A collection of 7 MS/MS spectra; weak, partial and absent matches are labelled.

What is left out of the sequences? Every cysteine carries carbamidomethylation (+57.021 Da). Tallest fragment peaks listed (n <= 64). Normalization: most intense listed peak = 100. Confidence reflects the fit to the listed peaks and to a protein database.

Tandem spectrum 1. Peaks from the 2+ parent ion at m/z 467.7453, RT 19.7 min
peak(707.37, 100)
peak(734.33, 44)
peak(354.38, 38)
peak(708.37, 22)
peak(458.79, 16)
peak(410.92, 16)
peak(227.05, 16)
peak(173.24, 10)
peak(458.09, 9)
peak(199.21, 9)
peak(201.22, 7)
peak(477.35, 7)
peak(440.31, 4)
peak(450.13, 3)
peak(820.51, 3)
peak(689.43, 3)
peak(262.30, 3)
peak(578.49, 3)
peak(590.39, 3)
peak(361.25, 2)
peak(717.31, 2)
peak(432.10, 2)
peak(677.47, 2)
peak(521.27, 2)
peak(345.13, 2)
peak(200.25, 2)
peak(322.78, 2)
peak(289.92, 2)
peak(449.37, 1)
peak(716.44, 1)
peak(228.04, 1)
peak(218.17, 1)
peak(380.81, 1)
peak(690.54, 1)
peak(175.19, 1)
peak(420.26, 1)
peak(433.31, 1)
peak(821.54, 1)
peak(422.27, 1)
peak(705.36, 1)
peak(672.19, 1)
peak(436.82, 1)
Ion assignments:
173.24  a2
440.31  b5-H2O
458.09  b5
458.79  parent-H2O 2+
477.35  y5
590.39  y6
689.43  a8
734.33  y8
Interpretation: SIGSLGSDAK, 0.99

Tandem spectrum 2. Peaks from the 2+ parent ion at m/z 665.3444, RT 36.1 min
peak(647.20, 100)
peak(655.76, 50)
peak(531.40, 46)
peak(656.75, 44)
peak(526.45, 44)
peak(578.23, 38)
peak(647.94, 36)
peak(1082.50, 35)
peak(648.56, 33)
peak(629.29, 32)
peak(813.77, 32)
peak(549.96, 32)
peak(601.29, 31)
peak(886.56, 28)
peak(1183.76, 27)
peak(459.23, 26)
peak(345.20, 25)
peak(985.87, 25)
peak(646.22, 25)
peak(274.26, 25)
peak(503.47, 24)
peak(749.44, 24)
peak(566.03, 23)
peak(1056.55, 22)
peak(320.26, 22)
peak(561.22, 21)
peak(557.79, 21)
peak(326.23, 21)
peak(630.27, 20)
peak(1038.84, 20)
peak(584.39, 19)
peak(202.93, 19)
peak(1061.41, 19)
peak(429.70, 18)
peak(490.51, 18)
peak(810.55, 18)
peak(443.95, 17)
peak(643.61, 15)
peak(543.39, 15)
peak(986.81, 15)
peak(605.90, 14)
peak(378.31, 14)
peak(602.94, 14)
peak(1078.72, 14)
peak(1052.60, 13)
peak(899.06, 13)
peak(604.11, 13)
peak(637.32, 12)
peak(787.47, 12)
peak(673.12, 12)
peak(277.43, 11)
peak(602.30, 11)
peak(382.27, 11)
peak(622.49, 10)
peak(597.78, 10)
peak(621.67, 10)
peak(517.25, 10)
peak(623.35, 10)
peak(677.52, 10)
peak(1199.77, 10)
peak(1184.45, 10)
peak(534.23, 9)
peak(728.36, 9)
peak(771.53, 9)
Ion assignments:
274.26  b2
345.20  b3
443.95  y8 2+
531.40  a5
543.39  y5-NH3
771.53  y7
886.56  y8
1056.55  y10
1082.50  b10
1183.76  b11
Interpretation: SWAVN[Deamidated]NPAQLTK, 0.75 / SWAVNN[Deamidated]PAQLTK, 0.15 / SWAVNNPAQ[Deamidated]LTK, 0.05
Same sequence; the site is what is uncertain.

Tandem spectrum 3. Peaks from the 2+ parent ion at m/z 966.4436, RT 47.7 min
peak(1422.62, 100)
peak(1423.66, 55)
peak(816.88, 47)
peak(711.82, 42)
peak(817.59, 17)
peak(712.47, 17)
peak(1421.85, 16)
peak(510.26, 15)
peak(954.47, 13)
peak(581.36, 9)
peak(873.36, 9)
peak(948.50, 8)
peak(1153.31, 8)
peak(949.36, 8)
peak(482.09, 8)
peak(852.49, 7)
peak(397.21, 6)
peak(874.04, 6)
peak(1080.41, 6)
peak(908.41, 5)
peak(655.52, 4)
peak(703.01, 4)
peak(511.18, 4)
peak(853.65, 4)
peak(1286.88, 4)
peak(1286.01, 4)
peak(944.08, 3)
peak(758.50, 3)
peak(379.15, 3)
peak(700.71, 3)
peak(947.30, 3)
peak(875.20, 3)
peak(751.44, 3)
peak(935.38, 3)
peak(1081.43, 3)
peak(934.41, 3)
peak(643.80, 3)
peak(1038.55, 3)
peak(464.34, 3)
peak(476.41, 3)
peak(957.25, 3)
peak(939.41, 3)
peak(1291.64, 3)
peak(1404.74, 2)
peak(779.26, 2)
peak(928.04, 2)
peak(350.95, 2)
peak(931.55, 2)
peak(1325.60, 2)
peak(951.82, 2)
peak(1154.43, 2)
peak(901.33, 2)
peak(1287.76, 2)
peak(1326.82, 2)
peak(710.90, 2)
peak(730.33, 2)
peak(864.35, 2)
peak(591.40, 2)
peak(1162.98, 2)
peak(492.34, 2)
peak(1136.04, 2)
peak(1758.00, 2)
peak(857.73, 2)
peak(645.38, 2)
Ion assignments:
379.15  b4-H2O
397.21  b4
476.41  y4
492.34  b5-H2O
510.26  b5
511.18  b5 13C
591.40  y5
711.82  y13 2+
779.26  b8
816.88  y15 2+
852.49  y7
853.65  y7 13C
873.36  y16 2+
934.41  y8-NH3
1038.55  y9
1080.41  b11
1081.43  b11 13C
1153.31  y10
1154.43  y10 13C
1325.60  y12
1422.62  y13
1423.66  y13 13C
Interpretation: ADLPIPGDDSVTCN[Deamidated]GLMR, 0.95

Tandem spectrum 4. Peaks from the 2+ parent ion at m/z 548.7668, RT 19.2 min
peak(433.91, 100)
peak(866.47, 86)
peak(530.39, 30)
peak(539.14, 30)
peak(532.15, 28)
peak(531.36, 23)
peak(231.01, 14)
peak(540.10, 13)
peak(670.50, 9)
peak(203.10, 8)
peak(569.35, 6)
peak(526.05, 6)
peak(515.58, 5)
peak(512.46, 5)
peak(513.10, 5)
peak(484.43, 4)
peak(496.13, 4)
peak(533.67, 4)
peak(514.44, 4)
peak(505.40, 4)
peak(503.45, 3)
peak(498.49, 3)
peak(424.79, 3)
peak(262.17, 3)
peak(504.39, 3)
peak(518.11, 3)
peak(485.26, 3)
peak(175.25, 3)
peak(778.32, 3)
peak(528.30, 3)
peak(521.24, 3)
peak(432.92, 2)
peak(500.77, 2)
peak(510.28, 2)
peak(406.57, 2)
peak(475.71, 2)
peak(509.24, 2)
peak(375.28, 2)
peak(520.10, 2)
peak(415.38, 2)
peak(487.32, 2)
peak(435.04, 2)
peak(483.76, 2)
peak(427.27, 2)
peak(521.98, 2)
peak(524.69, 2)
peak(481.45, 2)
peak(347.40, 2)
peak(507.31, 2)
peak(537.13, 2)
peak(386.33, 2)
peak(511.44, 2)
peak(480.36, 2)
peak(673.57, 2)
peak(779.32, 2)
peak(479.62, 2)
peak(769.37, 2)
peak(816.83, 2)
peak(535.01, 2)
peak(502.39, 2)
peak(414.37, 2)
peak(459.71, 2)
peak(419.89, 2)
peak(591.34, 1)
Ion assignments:
175.25  y1
203.10  a2
231.01  b2
262.17  y2
427.27  b4
433.91  y8 2+
510.28  b5-H2O
528.30  b5
569.35  y5
670.50  y6
778.32  b7
779.32  b7 13C
866.47  y8
Interpretation: SE[Methyl]PVTYSGSR, 0.90

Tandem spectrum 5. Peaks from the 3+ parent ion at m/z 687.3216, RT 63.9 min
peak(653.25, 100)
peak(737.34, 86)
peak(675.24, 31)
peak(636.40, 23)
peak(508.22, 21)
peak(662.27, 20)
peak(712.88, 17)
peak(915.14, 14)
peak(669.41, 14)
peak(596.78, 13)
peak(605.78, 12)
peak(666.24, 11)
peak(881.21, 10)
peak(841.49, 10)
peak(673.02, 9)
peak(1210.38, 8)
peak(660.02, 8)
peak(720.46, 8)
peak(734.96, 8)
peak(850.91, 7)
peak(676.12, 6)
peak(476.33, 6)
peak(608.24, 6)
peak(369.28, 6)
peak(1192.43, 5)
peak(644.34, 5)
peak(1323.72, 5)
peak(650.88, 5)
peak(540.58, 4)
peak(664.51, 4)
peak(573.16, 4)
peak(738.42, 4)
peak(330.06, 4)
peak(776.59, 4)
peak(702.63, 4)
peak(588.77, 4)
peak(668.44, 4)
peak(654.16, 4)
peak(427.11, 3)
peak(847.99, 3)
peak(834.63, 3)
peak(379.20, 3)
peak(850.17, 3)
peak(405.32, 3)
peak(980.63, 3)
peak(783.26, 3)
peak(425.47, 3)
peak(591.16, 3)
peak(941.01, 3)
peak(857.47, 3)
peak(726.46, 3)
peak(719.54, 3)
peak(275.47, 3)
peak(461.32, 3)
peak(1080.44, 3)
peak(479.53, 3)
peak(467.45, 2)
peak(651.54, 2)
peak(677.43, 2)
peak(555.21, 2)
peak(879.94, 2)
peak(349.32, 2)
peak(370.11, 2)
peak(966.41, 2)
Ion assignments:
379.20  y3
476.33  y8 2+
508.22  y4
555.21  b9 2+
596.78  b10-H2O 2+
605.78  b10 2+
608.24  b5
636.40  y5
653.25  b11-H2O 2+
662.27  b11 2+
712.88  b12 2+
737.34  y6
738.42  y6 13C
841.49  b14 2+
881.21  b7
915.14  b15 2+
980.63  b8
1080.44  y9
1210.38  b10
1323.72  b11
Interpretation: MSLIM[Dioxidation]SWVETITQEM[Oxidation]GR, 0.50 / M[Dioxidation]SLIMSWVETITQEM[Oxidation]GR, 0.35 / something unlisted, 0.15
Same sequence; the site is what is uncertain.

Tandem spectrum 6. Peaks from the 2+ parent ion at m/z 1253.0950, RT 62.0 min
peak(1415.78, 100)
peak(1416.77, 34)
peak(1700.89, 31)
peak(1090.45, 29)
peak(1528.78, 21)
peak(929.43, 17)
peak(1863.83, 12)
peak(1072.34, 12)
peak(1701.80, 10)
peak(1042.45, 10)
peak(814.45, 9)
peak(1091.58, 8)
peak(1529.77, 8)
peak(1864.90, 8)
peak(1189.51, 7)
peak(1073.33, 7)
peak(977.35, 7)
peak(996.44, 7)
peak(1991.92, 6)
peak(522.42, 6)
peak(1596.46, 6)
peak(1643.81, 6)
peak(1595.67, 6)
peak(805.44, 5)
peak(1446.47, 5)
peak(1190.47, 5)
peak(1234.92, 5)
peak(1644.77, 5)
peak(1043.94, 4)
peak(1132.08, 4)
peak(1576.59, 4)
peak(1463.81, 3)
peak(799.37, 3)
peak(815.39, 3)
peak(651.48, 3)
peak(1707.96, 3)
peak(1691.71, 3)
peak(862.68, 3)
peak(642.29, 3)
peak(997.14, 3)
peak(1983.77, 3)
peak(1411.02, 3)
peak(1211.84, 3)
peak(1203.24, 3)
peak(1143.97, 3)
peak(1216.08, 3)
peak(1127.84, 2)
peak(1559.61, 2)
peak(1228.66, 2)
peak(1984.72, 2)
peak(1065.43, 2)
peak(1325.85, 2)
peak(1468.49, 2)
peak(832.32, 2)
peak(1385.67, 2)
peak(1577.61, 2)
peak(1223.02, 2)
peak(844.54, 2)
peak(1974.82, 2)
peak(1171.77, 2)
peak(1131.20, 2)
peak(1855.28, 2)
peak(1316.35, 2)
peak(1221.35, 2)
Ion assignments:
522.42  y4
642.29  b6
651.48  y5
805.44  b7
814.45  y6
815.39  y6 13C
844.54  b8-H2O
929.43  y7
977.35  b9
996.44  y16 2+
1042.45  y8
1072.34  b10-H2O
1073.33  b10-H2O 13C
1090.45  b10
1091.58  b10 13C
1132.08  y19 2+
1189.51  y9
1190.47  y9 13C
1415.78  y11
1416.77  y11 13C
1463.81  b13
1528.78  y12
1529.77  y12 13C
1559.61  b14-NH3
1576.59  b14
1577.61  b14 13C
1643.81  y13
1644.77  y13 13C
1691.71  b15
1700.89  y14
1701.80  y14 13C
1863.83  y15
1864.90  y15 13C
1974.82  y16-NH3
1983.77  b17
1984.72  b17 13C
1991.92  y16
Interpretation: VE[Methyl]DGVQYGDLPEFLDYEYIAR, 0.85 / something unlisted, 0.15

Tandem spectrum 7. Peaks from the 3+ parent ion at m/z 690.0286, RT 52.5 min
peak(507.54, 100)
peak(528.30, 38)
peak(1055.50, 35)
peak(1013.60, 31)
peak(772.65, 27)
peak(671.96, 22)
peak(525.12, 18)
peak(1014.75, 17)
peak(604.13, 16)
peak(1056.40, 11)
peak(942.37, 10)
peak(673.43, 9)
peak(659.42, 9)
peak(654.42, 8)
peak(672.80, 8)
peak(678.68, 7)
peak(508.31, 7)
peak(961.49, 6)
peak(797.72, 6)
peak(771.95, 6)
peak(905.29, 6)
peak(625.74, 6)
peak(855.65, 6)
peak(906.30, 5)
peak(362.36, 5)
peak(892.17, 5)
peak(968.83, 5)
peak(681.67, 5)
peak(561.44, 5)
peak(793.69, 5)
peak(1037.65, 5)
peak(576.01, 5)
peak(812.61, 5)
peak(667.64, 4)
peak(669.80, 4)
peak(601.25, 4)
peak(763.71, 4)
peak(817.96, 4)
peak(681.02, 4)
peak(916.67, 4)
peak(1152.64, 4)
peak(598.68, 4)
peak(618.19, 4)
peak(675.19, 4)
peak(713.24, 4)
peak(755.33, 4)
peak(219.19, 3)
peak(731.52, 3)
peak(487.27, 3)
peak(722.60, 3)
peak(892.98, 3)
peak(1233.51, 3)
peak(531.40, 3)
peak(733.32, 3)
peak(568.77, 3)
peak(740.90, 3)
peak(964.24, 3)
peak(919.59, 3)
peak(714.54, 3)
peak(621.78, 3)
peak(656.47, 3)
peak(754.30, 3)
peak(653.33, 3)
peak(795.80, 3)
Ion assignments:
507.54  y9 2+
525.12  b6
528.30  b11 2+
561.44  y4
731.52  y6
754.30  b16 2+
772.65  y14 2+
942.37  b10
961.49  b19 2+
1013.60  y9
1014.75  y9 13C
1055.50  b11
1056.40  b11 13C
1152.64  b12
Interpretation: IGSPAVTNSN[Deamidated]IPGQGLDWLK, 0.55 / IGSPAVTN[Deamidated]SNIPGQGLDWLK, 0.30
Same sequence; the site is what is uncertain.

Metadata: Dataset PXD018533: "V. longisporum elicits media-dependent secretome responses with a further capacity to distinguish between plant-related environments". Species: Verticillium longisporum. Sample details: strain: Vl43; material: culture supernatant (exoproteome); medium: simulated xylem medium; time: 4 days in test medium after 4 days pre-culture. Digestion of the proteins employed trypsin. Note that the data were acquired on LTQ Orbitrap Velos with CID fragmentation. MS2 resolution: low (0.5 m/z tolerance).